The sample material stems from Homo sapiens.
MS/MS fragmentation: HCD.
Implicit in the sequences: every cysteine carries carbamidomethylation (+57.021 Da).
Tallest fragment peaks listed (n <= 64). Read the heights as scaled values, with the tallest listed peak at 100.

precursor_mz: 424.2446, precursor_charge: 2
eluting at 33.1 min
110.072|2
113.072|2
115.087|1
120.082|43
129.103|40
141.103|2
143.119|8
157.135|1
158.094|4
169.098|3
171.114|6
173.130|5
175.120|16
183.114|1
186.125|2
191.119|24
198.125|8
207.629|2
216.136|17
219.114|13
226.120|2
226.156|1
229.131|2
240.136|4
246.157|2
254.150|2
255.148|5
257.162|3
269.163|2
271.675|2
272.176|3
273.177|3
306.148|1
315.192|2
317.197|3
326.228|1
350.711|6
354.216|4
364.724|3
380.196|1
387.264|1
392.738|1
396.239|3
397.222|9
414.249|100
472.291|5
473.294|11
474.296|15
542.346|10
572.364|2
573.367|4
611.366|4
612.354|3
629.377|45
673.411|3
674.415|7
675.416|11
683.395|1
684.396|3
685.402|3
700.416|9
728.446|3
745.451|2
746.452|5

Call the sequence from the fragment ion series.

A neutral mass of 846.475 Da follows from the precursor at m/z 424.2446 with charge 2+.

Series: y; read from: C-terminus; start: water plus a proton (19.018):
y1 175.120: +156.102 = R
y2 246.157: +71.037 = A
y3 317.197: +71.040 = A
y4 414.249: +97.052 = P
y5 542.346: +128.097 = K
y6 629.377: +87.031 = S
y7 700.416: +71.039 = A
Delta (MH+ - last y): 147.07 = F

b series, N-terminal residue first, counted from a proton (1.007):
b2 219.114: +218.107 = a gap consistent with A + F
b3 306.148: +87.034 = S

The assignment is FASKPAAR, and calculation gives its mass as 846.471 Da.

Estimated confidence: 99%
Assignments: {"175.120": "y1", "246.157": "y2", "317.197": "y3", "414.249": "y4", "207.629": "y4 2+", "542.346": "y5", "271.675": "y5 2+", "629.377": "y6", "315.192": "y6 2+", "700.416": "y7", "350.711": "y7 2+", "219.114": "b2", "306.148": "b3", "158.094": "y1-NH3", "229.131": "y2-NH3", "396.239": "y4-H2O", "397.222": "y4-NH3", "611.366": "y6-H2O", "612.354": "y6-NH3", "191.119": "a2", "141.103": "int(PA-CO)", "169.098": "int(PA)", "198.125": "int(SK-H2O)", "216.136": "int(SK)", "226.156": "int(KP)", "240.136": "int(PAA)", "120.082": "immonium F"}